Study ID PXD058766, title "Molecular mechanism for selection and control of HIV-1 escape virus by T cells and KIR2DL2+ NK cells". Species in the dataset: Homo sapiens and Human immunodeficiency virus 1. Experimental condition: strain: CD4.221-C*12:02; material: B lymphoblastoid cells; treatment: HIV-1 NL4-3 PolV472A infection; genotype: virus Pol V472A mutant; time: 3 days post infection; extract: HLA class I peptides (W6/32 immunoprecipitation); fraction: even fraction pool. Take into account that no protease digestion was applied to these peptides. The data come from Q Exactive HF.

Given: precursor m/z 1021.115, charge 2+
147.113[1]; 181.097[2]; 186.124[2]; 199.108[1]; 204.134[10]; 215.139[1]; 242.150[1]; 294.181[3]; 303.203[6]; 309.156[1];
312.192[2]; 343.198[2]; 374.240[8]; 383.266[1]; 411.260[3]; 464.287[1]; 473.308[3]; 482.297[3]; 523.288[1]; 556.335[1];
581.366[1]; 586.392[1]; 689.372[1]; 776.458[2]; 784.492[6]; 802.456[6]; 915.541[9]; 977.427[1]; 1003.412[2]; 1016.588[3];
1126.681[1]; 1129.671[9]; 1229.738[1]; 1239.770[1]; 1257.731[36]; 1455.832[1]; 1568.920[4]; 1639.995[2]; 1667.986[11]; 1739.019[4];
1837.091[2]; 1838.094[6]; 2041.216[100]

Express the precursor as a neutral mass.
2040.215 Da; that is (m/z − 1.00728) times 2.

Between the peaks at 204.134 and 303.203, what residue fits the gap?
They sit 99.069 apart, and that matches valine (V) (residue mass 99.068).

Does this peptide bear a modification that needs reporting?
Yes. On the peptide: cyclisation to pyroglutamate on the N-terminus.

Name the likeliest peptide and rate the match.
(-17.03)-QPPRQVILTLQPTLVAVGK 99%

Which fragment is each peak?
147.113: y1; 204.134: y2; 303.203: y3; 374.240: y4; 473.308: y5; 586.392: y6; 784.492: y8; 1126.681: y11; 1239.770: y12; 689.372: b6; 802.456: b7; 915.541: b8; 1016.588: b9; 1129.671: b10; 1257.731: b11; 1455.832: b13; 1568.920: b14; 1667.986: b15; 1739.019: b16; 1838.094: b17; 186.124: y2-H2O; 556.335: b10-H2O 2+; 181.097: a2; 1229.738: a11; 1639.995: a15; 2041.216: precursor; 199.108: internal PT; 215.139: internal LT; 242.150: internal LQ; 294.181: internal PTL-H2O; 312.192: internal PTL; 343.198: internal TLQ; 383.266: internal LVAV; 411.260: internal PTLV; 482.297: internal PTLVA; 581.366: internal PTLVAV

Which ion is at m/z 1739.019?
m/z 1739.019 is due to b16, that is, the first 16 residues (QPPRQVILTLQPTLVA), charge 1+.

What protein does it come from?
Intercellular adhesion molecule 2 (ICAM2, P13598, Homo sapiens), residues 110 to 128.

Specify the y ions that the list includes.
y1, y2, y3, y4, y5, y6, y8, y11 and y12.

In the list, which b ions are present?
b6, b7, b8, b9, b10, b11, b13, b14, b15, b16 and b17.